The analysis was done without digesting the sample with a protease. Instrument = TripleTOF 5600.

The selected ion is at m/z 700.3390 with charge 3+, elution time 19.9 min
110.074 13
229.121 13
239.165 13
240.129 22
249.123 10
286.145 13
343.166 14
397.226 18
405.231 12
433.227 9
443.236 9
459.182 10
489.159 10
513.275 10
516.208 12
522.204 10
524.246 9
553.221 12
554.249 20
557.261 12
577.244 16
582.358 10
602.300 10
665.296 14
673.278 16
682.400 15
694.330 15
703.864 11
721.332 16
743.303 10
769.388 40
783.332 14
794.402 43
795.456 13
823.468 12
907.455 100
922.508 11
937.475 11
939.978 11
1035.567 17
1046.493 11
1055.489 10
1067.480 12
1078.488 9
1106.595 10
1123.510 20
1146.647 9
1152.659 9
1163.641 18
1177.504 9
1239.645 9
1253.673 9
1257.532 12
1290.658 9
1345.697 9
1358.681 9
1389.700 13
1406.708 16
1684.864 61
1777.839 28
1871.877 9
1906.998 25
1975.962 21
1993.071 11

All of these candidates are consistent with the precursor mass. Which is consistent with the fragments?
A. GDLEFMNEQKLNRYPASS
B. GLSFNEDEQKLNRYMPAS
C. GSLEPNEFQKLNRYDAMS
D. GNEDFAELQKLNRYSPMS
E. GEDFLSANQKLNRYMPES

Option A, GDLEFMNEQKLNRYPASS. Per candidate, the matched b and y ions number 10 for A, 0 for B, 0 for C, 0 for D and 2 for E.

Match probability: 99%
Identified fragments:
y5: 524.246
y7: 794.402
y8: 907.455
y9: 1035.567
y10: 1163.641
y12: 1406.708
y12^2: 703.864
y13^2: 769.388
y14: 1684.864
b3: 286.145
b16: 1906.998
y4-H2O: 343.166
y10-NH3: 1146.647
y12-NH3: 1389.700
b17-H2O: 1975.962
parent-H2O^3: 694.330
internal EFMN: 522.204